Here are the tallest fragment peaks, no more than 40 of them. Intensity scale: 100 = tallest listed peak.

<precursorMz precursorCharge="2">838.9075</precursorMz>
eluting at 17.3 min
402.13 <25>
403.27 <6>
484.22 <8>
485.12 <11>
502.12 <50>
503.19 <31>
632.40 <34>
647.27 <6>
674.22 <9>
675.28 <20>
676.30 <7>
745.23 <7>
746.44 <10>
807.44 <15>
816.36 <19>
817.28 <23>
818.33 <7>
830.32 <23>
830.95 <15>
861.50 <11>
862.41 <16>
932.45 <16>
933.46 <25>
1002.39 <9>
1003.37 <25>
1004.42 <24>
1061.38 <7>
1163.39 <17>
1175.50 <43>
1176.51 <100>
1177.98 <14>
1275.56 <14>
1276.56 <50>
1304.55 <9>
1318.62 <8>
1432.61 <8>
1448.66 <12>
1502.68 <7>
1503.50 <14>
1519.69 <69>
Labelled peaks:
502.12: y4
674.22: y6
745.23: y7
816.36: y8
1002.39: y9
1275.56: y11
402.13: b2
675.28: b4
861.50: b5
932.45: b6
1003.37: b7
1175.50: b9
1502.68: b12
484.22: y4-H2O
485.12: y4-NH3
647.27: a4
403.27: b2 iso1
676.30: b4 iso1
Likeliest peptide: (tmt)-GDLC(cam)WAAGDQQAR (0.99)
Modifications: a TMT 6/10/11-plex tag on the N-terminus and carbamidomethylation on C4; Monoisotopic mass: 1675.7939 Da; Mass error: +3.9 ppm; Share of listed intensity explained: 36%; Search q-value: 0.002; Neutral mass: 1675.800 Da

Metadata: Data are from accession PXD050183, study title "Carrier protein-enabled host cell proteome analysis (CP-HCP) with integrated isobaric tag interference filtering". The material is from Escherichia coli. Proteins were proteolysed with trypsin. The mass spectrometer used was Orbitrap Fusion, with CID as the fragmentation method. Low-resolution MS/MS; allow 0.5 m/z on fragment masses.